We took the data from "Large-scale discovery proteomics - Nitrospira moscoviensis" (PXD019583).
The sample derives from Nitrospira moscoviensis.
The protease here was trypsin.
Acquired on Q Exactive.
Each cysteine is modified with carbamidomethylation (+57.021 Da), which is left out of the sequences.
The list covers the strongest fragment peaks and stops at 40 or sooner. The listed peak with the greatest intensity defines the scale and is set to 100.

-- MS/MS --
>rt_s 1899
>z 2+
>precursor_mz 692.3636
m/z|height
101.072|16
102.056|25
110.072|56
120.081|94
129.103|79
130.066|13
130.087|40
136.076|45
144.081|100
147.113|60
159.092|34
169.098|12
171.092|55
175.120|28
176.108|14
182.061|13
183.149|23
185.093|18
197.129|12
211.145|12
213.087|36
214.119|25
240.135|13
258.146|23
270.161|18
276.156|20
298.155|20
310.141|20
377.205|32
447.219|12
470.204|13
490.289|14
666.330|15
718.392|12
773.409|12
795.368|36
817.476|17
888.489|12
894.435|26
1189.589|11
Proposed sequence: PPDWAVEVLTEK
Certainty: 99%
Next best: none close
Mods: none; Mass error: +3.2 ppm; Share of listed intensity explained: 43%; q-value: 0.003; Order not shown by the fragments: none
Fragment annotation: y1 = 147.11 | y2 = 276.16 | y3 = 377.21 | y4 = 490.29 | y6 = 718.39 | y7 = 817.48 | y8 = 888.49 | y10 = 1189.59 | b3 = 310.14 | b6 = 666.33 | b7 = 795.37 | b8 = 894.44 | y1-H2O = 129.10 | y1-NH3 = 130.09 | y2-H2O = 258.15 | int(PDWA) = 470.20 | Imm-E = 102.06 | Imm-W = 159.09